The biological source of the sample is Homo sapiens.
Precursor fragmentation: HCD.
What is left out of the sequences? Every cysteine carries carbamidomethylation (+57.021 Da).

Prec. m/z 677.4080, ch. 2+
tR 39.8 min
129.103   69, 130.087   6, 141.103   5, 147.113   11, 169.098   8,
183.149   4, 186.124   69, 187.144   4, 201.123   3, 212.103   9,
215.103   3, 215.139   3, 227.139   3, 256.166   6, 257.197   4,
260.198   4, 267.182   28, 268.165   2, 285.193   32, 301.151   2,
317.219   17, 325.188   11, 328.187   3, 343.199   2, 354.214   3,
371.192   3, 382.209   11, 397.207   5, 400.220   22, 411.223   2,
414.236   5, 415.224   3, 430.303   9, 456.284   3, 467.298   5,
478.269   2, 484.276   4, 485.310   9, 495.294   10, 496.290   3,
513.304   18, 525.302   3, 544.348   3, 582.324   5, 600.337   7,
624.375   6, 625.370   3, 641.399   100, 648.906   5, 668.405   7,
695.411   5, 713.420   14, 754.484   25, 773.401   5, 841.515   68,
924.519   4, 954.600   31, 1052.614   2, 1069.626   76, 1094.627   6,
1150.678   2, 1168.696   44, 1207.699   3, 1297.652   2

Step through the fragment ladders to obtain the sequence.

Charge 2+ and m/z 677.4080 put the neutral mass of the precursor at 1352.801 Da.

y ladder, read from the C-terminal end, beginning with water plus a proton (19.018):
y1 147.113: +128.095 = K
y2 260.198: +113.085 = L/I
y3 317.219: +57.021 = G
y4 430.303: +113.084 = L/I
y5 544.348: +114.045 = N
y6 641.399: +97.051 = P
y7 754.484: +113.085 = L/I
y8 841.515: +87.031 = S
y9 954.600: +113.085 = L/I
y10 1069.626: +115.026 = D
y11 1168.696: +99.070 = V
MH+ exceeds the last y ion by 185.11, corresponding to a gap consistent with G + K

b ions: N-terminus first, starting mass one proton (1.007):
b2 186.124: +185.117 = a gap consistent with G + K
b3 285.193: +99.069 = V
b4 400.220: +115.027 = D
b5 513.304: +113.084 = L/I
b6 600.337: +87.033 = S
b7 713.420: +113.083 = L/I
b9 924.519: +211.099 = a gap consistent with N + P
b11 1094.627: +170.108 = a gap consistent with A + V, or G + L/I
b12 1207.699: +113.072 = L/I
The last b ion falls 128.10 short of MH+ minus water, which corresponds to K

Combined: [185.117 Da]VDLSLPNLGLK. These steps give only the mass of each gap. L = Leu or Ile.

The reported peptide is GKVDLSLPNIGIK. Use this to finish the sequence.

GK accounts for the 185.117 gap (calc. 185.116).
Peptide mass: 1352.803 Da (calculated).

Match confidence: 99%
Fragment ions: 147.113 (y1) | 260.198 (y2) | 317.219 (y3) | 430.303 (y4) | 544.348 (y5) | 641.399 (y6) | 754.484 (y7) | 841.515 (y8) | 954.600 (y9) | 1069.626 (y10) | 1168.696 (y11) | 648.906 (y12^2) | 186.124 (b2) | 285.193 (b3) | 400.220 (b4) | 513.304 (b5) | 600.337 (b6) | 713.420 (b7) | 924.519 (b9) | 1094.627 (b11) | 1207.699 (b12) | 129.103 (y1-H2O) | 130.087 (y1-NH3) | 624.375 (y6-NH3) | 1150.678 (y11-H2O) | 169.098 (b2-NH3) | 267.182 (b3-H2O) | 268.165 (b3-NH3) | 382.209 (b4-H2O) | 495.294 (b5-H2O) | 582.324 (b6-H2O) | 695.411 (b7-H2O) | 257.197 (a3) | 485.310 (a5) | 668.405 (precursor-H2O^2) | 201.123 (int LS) | 212.103 (int PN) | 215.103 (int VD) | 325.188 (int LPN) | 328.187 (int VDL) | 343.199 (int KVD) | 456.284 (int KVDL)